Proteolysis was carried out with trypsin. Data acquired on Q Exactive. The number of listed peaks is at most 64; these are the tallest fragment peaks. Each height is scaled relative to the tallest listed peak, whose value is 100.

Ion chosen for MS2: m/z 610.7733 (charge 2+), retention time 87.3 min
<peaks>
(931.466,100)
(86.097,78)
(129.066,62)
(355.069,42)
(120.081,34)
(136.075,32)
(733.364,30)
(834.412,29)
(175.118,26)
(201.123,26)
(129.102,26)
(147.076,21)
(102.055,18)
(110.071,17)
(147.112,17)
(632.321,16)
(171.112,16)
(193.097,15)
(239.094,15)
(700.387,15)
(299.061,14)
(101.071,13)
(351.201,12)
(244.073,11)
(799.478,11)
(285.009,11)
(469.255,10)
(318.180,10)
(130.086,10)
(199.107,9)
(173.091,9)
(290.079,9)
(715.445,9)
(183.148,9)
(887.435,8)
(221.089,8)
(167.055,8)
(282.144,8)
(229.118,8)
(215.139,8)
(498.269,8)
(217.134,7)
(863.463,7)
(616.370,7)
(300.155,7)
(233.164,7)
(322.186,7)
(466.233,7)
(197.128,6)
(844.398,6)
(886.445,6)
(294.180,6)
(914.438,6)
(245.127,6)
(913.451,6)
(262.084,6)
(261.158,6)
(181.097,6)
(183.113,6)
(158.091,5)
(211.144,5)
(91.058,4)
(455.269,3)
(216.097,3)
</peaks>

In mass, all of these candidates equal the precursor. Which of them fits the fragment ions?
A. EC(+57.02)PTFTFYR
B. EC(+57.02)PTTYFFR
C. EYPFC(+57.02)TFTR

Best fit: B
Tally of matched b and y ions: 6 for A, 9 for B and 1 for C.

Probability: 99%
Fragment ions: a1 102.055; immonium F 120.081; immonium Y 136.075; y1-NH3 158.091; y1 175.118; a2 262.084; PTT-H2O internal 282.144; b2 290.079; PTT internal 300.155; y2 322.186; y7++ 466.233; y3 469.255; y4 632.321; y5 733.364; y6 834.412; y7-H2O 913.451; y7-NH3 914.438; y7 931.466